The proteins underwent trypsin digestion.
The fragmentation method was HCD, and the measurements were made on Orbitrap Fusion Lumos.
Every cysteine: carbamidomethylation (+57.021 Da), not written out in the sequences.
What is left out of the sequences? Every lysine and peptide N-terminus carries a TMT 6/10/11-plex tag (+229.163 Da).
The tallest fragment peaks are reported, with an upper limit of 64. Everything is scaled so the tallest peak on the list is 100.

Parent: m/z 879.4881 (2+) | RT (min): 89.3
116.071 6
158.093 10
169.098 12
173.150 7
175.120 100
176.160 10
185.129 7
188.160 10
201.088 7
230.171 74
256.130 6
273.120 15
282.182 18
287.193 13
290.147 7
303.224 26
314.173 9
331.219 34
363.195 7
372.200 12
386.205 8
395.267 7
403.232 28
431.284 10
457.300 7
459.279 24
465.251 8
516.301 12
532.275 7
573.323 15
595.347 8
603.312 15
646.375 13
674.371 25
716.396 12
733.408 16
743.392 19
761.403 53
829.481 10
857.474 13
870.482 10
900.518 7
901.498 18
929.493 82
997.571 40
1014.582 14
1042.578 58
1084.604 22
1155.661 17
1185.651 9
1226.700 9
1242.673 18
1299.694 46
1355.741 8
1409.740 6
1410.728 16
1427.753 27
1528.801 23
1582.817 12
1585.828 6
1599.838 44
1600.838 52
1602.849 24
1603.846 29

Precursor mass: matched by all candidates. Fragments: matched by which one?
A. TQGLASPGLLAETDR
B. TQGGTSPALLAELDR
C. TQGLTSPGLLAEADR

B, TQGGTSPALLAELDR.

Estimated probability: 0.99
Identified fragments: y1 175.120; y2 290.147; y3 403.232; y4 532.275; y5 603.312; y6 716.396; y7 829.481; y8 900.518; y9 997.571; y10 1084.604; y11 1185.651; y12 1242.673; y13 1299.694; y14 1427.753; b1 331.219; b2 459.279; b3 516.301; b4 573.323; b5 674.371; b6 761.403; b8 929.493; b9 1042.578; b10 1155.661; b11 1226.700; b12 1355.741; y1-NH3 158.093; y2-NH3 273.120; y3-NH3 386.205; y14-H2O 1409.740; y14-NH3 1410.728; b6-H2O 743.392; a1 303.224; a2 431.284; a5 646.375; a6 733.408; a8 901.498; a9 1014.582; p-H2O^2+ 870.482; PA internal 169.098; AL internal 185.129; AE internal 201.088; SPA internal 256.130; PAL internal 282.182; LAE internal 314.173; PALL internal 395.267; PALLAE internal 595.347; cleaved tag 230.171